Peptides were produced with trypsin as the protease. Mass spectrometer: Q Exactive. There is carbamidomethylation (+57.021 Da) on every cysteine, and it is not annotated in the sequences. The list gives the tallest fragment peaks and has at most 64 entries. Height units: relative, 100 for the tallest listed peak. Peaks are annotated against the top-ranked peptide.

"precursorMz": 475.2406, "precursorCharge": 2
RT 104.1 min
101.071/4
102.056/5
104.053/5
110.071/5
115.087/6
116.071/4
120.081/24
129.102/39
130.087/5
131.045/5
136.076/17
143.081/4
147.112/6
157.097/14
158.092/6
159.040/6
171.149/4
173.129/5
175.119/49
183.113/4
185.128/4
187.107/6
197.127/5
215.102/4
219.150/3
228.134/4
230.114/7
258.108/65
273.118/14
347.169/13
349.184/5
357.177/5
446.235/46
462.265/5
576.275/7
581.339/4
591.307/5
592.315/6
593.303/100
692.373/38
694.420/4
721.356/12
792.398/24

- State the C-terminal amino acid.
  R (arginine).

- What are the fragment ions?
  y1+ +R 175.119
y4+ +GVD 446.235
y5+ +F 593.303
y6+ +V 692.373
b1+ +(+43.01)-D 159.040
b2+ +V 258.108
b3+ +V 357.177
y1-NH3+ 158.092
y2-NH3+ 273.118
y5-NH3+ 576.275
a1+ 131.045
a2+ 230.114
internal GV-CO 129.102
internal GV 157.097
internal VD-CO 187.107
internal VD 215.102
F immonium 120.081

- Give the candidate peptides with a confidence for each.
  (+43.01)-DVVFGVDR
Confidence: very likely